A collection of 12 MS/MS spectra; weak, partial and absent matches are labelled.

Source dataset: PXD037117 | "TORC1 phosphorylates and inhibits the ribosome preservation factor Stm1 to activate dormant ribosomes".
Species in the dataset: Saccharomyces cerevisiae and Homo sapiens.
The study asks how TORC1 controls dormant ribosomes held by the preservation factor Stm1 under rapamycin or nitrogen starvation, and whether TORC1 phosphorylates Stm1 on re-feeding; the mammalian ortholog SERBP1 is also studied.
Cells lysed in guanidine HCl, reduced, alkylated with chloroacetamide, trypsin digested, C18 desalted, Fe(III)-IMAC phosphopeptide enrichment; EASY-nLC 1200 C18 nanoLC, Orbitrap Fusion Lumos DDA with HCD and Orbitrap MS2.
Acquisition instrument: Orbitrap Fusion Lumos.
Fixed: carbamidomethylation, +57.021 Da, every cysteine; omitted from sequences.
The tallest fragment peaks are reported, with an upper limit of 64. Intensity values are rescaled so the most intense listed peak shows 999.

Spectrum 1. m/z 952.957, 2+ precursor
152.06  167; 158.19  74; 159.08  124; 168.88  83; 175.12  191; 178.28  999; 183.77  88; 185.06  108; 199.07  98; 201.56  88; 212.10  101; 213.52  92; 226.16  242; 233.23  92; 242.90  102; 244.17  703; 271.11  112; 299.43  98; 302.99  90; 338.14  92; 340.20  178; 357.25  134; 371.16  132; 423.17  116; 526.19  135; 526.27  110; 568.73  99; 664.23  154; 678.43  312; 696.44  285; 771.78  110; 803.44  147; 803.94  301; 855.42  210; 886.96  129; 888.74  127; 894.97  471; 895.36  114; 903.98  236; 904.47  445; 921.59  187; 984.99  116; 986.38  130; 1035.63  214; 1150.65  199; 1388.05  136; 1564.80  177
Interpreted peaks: -
Call: unidentified
Measured neutral mass: 1903.899 Da

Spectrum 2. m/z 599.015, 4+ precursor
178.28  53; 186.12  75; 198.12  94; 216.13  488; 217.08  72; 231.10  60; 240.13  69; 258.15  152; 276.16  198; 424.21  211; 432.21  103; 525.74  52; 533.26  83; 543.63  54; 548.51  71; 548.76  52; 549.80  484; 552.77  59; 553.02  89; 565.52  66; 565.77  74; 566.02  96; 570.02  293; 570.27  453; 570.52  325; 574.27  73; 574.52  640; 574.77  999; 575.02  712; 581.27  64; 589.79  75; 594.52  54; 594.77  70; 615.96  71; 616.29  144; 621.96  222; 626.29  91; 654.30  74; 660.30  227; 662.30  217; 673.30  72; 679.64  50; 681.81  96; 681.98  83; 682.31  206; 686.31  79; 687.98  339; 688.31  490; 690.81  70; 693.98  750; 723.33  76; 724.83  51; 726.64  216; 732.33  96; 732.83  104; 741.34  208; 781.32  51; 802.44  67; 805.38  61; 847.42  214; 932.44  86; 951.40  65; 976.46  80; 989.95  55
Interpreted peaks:
276.16 → y2
533.26 → y4
662.30 → y5
847.42 → y7
424.21 → y7++
976.46 → y8
626.29 → y11++
690.81 → y12++
741.34 → y13++
805.38 → y14++
726.64 → y19+++
216.13 → b2
432.21 → b4
258.15 → y2-H2O
681.81 → y12-H2O++
732.33 → y13-H2O++
932.44 → y17-H3PO4++
989.95 → y18-H3PO4++
198.12 → b2-H2O
686.31 → b7-H3PO4
724.83 → b14-H3PO4++
574.52 → precursor-H3PO4++++
594.52 → precursor-H2O++++
574.77 → precursor-H3PO4++++ isotope
575.02 → precursor-H3PO4++++ 2nd isotope
594.77 → precursor-H2O++++ isotope
732.83 → y13-H2O++ isotope
Call: SKTDGS[+79.9663]QKTESSTEGKEQEEK (leaning) or SKTDGSQKT[+79.9663]ESSTEGKEQEEK (doubtful)
The fragments leave the site open.
Measured neutral mass: 2392.031 Da

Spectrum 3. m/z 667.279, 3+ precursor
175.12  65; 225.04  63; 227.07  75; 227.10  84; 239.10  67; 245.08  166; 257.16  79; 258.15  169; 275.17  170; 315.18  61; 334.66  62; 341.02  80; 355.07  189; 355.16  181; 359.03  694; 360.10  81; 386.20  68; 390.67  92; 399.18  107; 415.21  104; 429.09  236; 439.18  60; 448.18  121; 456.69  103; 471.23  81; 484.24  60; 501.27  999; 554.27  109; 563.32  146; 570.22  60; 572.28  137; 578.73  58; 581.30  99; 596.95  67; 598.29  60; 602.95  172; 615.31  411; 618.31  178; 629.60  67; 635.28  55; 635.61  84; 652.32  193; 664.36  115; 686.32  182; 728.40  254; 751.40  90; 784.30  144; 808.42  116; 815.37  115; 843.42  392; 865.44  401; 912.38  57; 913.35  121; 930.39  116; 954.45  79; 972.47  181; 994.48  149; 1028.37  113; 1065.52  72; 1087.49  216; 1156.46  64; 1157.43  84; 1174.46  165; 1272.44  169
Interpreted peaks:
275.17 → y2
501.27 → y4
615.31 → y5
728.40 → y6
843.42 → y7
972.47 → y8
1087.49 → y9
315.18 → b3
784.30 → b7
913.35 → b8
1028.37 → b9
1272.44 → b11
257.16 → y2-H2O
258.15 → y2-NH3
386.20 → y3-H2O
484.24 → y4-NH3
598.29 → y5-NH3
954.45 → y8-H2O
471.23 → b5-H3PO4
572.28 → b6-H3PO4
686.32 → b7-H3PO4
815.37 → b8-H3PO4
930.39 → b9-H3PO4
1174.46 → b11-H3PO4
227.07 → internal ED-H2O
227.10 → internal PE
245.08 → internal ED
355.16 → internal PEQ
360.10 → internal DED
Call: GRTS[+79.9663]STNEDEDLNPEQK (tentative) or GRTSS[+79.9663]TNEDEDLNPEQK (tentative) or GRTSST[+79.9663]NEDEDLNPEQK (doubtful)
The fragments leave the site open.
Measured neutral mass: 1998.815 Da

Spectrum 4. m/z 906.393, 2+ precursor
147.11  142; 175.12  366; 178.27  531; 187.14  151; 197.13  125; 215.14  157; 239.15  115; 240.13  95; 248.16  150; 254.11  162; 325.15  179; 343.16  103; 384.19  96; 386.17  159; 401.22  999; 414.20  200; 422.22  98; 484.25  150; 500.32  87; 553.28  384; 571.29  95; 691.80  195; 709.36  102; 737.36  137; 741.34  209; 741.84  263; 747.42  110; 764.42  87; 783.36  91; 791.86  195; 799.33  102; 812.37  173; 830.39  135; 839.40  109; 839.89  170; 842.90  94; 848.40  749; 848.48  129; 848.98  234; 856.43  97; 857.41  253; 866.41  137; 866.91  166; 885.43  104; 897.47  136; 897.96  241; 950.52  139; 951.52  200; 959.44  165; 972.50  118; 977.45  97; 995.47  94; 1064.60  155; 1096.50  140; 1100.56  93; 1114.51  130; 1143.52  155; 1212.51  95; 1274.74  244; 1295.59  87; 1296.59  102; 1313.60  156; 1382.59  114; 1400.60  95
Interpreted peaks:
175.12 → y1
401.22 → y3
799.33 → y13++
215.14 → b2
737.36 → b7
1143.52 → b10
384.19 → y3-NH3
484.25 → y4-H3PO4
571.29 → y5-H3PO4
830.39 → y7-H3PO4
977.45 → y8-H3PO4
1114.51 → y9-H3PO4
1400.60 → y12-H3PO4
197.13 → b2-H2O
866.41 → b8-H2O
1313.60 → b12-H3PO4
187.14 → a2
709.36 → a7
857.41 → precursor-H3PO4++
386.17 → internal VGND
Call: ITVGNDHFCVST[+79.9663]PER (fairly confident)
Measured neutral mass: 1810.771 Da

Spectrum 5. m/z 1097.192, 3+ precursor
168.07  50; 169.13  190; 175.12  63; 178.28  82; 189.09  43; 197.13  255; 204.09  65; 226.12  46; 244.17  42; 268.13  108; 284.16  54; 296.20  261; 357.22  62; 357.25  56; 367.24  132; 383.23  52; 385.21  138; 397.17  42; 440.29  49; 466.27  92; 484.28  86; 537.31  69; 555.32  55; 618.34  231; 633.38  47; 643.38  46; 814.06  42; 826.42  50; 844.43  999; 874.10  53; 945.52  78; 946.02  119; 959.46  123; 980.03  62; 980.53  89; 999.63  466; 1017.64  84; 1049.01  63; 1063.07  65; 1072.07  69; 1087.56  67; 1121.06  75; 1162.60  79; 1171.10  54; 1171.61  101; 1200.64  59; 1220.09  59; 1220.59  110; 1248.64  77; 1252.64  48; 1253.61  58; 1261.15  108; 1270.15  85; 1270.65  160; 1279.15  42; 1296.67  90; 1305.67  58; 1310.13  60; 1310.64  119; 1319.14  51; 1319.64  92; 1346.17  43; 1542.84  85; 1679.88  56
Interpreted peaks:
175.12 → y1
618.34 → y5
844.43 → y7
959.46 → y8
1087.56 → y9
1200.64 → y10
1542.84 → y13
1679.88 → y14
945.52 → y16++
1121.06 → y19++
189.09 → b2
385.21 → b4
484.28 → b5
555.32 → b6
826.42 → y7-H2O
980.03 → y17-H3PO4++
1072.07 → y19-H3PO4++
1220.09 → y21-H3PO4++
1319.14 → y23-H3PO4++
268.13 → b3-H2O
466.27 → b5-H2O
537.31 → b6-H2O
357.22 → a4
169.13 → internal PV-CO
197.13 → internal PV
284.16 → internal SPV
296.20 → internal PVV
367.24 → internal PVVA
383.23 → internal SPVV
946.02 → y16++ isotope
980.53 → y17-H3PO4++ isotope
1220.59 → y21-H3PO4++ isotope
1319.64 → y23-H3PO4++ isotope
Call: TSPVVAPTS[+79.9663]EPSS[+79.9663]PLHTQLLKDPEPAFQR (fairly confident) or TSPVVAPT[+79.9663]SEPSS[+79.9663]PLHTQLLKDPEPAFQR (doubtful)
The fragments leave the site open.
Measured neutral mass: 3288.554 Da

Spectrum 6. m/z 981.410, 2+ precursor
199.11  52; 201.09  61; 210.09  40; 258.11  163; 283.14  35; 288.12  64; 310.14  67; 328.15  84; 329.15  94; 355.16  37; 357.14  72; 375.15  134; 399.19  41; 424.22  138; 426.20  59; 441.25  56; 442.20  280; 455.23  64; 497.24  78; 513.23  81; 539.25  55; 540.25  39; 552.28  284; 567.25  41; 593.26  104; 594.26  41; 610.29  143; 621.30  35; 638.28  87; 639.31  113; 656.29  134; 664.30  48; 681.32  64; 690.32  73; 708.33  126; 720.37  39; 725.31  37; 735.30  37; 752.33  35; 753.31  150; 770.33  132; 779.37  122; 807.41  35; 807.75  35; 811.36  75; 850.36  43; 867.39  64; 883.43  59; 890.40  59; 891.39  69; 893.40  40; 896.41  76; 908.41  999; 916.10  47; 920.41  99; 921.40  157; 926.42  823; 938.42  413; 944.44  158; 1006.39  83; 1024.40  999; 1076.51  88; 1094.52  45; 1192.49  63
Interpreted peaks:
1024.40 → y9
1192.49 → y11
258.11 → b3
329.15 → b4
426.20 → b5
656.29 → b7
770.33 → b8
867.39 → b9
938.42 → b10
201.09 → y2-H2O
288.12 → y3-H3PO4
375.15 → y4-H3PO4
926.42 → y9-H3PO4
1006.39 → y9-H2O
1094.52 → y11-H3PO4
638.28 → b7-H2O
752.33 → b8-H2O
753.31 → b8-NH3
850.36 → b9-NH3
920.41 → b10-H2O
921.40 → b10-NH3
199.11 → internal PT
283.14 → internal NPA
310.14 → internal PTE-H2O
328.15 → internal PTE
355.16 → internal GEAP
399.19 → internal EAPT
424.22 → internal PPTQ
442.20 → internal PTEN
455.23 → internal PTQQ
539.25 → internal PTENP
552.28 → internal PPTQQ
610.29 → internal PTENPA
639.31 → internal PPTQQS
540.25 → internal PTENP isotope
Call: AGEAPTENPAPPTQQSS[+79.9663]AE (leaning) or AGEAPTENPAPPTQQS[+79.9663]SAE (doubtful)
The fragments leave the site open.
Measured neutral mass: 1960.805 Da

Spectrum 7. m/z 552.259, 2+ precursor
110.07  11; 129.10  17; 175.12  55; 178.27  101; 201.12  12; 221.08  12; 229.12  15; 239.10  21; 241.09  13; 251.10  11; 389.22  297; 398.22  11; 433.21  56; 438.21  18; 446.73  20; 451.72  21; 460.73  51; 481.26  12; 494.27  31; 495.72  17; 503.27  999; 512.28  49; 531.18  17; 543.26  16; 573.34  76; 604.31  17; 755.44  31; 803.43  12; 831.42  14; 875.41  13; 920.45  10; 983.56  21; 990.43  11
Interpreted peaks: -
Call: no peptide assigned
Measured neutral mass: 1102.503 Da

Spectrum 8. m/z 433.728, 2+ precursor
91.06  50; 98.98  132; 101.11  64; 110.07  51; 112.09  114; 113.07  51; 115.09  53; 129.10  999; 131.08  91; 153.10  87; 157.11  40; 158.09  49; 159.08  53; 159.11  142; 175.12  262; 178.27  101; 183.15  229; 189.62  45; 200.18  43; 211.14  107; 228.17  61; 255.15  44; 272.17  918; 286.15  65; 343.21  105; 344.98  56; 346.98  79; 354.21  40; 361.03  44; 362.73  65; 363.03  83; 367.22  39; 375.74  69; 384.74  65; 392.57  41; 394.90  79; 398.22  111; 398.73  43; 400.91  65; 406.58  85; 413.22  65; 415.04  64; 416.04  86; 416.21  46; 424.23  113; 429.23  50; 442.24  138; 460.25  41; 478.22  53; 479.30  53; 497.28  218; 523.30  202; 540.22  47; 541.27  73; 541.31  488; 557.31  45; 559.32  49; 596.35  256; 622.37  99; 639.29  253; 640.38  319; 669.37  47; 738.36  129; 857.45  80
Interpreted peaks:
175.12 → y1
272.17 → y2
540.22 → y4
639.29 → y5
738.36 → y6
228.17 → b2
157.11 → y1-H2O
158.09 → y1-NH3
255.15 → y2-NH3
442.24 → y4-H3PO4
541.31 → y5-H3PO4
640.38 → y6-H3PO4
211.14 → b2-NH3
101.11 → a1
200.18 → a2
384.74 → precursor-H3PO4++
112.09 → Imm-R-NH3
Call: KVVTS[+79.9663]PR (fairly confident)
Measured neutral mass: 865.441 Da

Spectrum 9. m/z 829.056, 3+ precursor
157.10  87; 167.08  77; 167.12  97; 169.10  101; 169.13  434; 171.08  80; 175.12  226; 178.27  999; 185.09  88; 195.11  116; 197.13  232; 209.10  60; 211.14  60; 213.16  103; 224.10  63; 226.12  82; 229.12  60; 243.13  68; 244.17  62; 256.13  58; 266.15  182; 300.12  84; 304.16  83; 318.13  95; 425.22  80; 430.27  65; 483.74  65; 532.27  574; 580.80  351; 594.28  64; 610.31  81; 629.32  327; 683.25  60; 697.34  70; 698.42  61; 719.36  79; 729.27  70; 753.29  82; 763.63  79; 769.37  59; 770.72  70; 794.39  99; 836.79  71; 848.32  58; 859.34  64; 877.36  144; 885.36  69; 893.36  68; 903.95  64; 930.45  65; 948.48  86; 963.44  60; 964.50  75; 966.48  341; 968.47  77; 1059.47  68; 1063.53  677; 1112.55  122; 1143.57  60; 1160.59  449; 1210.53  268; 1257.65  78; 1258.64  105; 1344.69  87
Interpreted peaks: -
Call: none found
Measured neutral mass: 2484.146 Da

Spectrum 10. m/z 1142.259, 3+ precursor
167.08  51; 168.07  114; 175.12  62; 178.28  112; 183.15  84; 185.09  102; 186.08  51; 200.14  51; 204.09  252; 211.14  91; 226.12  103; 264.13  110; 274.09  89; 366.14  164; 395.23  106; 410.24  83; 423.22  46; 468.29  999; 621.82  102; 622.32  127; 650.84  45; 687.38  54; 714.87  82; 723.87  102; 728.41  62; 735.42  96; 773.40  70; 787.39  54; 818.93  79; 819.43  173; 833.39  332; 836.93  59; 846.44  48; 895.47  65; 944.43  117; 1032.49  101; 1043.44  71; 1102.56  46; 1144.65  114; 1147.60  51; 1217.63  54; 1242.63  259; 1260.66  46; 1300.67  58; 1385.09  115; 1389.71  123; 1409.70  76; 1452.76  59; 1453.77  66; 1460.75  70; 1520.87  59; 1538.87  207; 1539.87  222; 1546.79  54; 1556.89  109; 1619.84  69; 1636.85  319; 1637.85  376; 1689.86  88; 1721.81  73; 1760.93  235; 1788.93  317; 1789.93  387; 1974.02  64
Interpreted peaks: -
Call: not identified
Measured neutral mass: 3423.755 Da

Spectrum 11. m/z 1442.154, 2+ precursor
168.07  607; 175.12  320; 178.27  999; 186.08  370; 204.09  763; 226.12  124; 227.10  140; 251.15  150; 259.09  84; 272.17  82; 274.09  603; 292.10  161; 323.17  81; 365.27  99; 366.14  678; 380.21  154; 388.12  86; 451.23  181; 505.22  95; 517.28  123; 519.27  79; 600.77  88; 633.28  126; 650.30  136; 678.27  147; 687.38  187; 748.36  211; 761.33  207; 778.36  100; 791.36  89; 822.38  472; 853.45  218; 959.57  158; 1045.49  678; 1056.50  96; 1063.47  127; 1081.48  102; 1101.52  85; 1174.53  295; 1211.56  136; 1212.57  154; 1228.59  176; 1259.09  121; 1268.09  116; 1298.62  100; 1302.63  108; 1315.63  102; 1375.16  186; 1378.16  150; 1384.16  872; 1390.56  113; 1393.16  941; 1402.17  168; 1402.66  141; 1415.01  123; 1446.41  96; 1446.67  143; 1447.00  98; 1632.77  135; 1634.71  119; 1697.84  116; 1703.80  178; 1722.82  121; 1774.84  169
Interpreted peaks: -
Call: no peptide assigned
Measured neutral mass: 2882.293 Da

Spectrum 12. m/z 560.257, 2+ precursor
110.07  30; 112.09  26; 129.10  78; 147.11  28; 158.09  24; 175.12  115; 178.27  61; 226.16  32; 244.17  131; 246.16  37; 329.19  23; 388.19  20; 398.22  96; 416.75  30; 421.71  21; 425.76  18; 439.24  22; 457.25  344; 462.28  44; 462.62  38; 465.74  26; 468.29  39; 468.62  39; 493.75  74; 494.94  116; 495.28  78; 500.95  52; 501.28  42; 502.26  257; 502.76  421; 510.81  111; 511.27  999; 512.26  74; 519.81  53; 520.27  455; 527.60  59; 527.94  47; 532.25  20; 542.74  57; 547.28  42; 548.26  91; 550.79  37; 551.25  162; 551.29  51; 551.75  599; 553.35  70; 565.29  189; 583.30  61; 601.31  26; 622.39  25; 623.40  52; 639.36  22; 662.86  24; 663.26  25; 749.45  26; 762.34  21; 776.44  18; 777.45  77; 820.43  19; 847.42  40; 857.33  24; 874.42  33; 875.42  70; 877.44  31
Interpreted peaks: -
Call: unknown
Measured neutral mass: 1118.499 Da